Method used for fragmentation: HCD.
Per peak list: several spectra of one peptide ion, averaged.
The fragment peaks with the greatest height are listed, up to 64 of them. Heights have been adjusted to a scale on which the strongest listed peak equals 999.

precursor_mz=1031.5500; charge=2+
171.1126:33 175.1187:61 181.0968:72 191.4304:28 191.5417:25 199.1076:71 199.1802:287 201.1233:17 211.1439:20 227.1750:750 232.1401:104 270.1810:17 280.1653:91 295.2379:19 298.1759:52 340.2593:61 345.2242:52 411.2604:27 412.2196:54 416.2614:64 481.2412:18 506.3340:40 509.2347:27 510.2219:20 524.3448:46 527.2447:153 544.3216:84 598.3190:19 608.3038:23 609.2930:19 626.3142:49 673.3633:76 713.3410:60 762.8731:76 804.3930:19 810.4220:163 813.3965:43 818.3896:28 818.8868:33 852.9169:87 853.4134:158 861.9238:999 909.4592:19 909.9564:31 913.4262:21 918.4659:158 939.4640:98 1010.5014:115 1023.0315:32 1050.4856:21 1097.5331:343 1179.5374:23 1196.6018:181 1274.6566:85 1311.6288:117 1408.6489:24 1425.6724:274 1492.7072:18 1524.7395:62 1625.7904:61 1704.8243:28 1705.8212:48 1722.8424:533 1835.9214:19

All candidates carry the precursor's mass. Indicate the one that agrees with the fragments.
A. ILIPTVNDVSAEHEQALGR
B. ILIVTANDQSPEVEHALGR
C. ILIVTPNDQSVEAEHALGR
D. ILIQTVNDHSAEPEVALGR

Option A: ILIPTVNDVSAEHEQALGR. Count of matched b and y ions: 24 for A, 10 for B, 14 for C and 10 for D.

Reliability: 0.99
Peak labels:
y1 175.1187
y2 232.1401
y3 345.2242
y4 416.2614
y5 544.3216
y6 673.3633
y7 810.4220
y8 939.4640
y9 1010.5014
y10 1097.5331
y11 1196.6018
y12 1311.6288
y13 1425.6724
y13++ 713.3410
y14 1524.7395
y14++ 762.8731
y15 1625.7904
y15++ 813.3965
y16 1722.8424
y16++ 861.9238
y17 1835.9214
y17++ 918.4659
b2 227.1750
b3 340.2593
y13-NH3 1408.6489
y15-H2O++ 804.3930
y16-H2O 1704.8243
y16-NH3 1705.8212
y16-H2O++ 852.9169
y16-NH3++ 853.4134
y17-H2O++ 909.4592
y17-NH3++ 909.9564
a2 199.1802
parent-NH3++ 1023.0315
int(LG) 171.1126
int(PT-H2O) 181.0968
int(PT) 199.1076
int(TV) 201.1233
int(IP) 211.1439
int(PTV-H2O) 280.1653
int(PTV) 298.1759
int(IPTV) 411.2604
int(PTVN) 412.2196
int(PTVND) 527.2447
int(PTVNDV) 626.3142